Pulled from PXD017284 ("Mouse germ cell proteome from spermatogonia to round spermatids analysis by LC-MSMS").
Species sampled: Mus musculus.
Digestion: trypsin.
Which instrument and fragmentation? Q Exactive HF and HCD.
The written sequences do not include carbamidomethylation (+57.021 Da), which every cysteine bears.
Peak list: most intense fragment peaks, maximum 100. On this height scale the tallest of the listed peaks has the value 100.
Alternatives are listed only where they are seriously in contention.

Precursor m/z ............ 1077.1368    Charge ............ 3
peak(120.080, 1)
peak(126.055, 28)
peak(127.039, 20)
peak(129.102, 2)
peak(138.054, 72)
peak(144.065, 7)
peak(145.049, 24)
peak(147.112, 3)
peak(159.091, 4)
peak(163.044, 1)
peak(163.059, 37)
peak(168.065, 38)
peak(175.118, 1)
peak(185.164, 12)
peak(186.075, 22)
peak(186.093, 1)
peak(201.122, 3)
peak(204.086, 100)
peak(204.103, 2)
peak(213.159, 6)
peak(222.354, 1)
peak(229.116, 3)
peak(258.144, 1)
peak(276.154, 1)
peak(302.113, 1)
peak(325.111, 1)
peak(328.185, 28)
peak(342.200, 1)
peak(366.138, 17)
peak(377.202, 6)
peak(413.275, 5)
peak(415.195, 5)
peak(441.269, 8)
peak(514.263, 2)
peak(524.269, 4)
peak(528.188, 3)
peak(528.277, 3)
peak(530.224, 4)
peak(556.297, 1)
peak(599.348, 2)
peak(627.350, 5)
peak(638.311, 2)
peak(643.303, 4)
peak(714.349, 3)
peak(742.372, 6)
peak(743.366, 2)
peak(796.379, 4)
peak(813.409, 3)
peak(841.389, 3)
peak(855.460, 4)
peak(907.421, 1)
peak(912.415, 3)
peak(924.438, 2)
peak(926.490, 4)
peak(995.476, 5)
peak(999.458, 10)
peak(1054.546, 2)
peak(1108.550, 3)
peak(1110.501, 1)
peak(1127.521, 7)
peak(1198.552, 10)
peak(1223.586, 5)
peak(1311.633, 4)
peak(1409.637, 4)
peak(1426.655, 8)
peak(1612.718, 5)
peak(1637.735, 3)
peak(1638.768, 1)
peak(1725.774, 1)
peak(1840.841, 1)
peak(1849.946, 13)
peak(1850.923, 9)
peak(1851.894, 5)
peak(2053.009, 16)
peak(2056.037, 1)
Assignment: no reliable match
Measured neutral mass: 3228.389 Da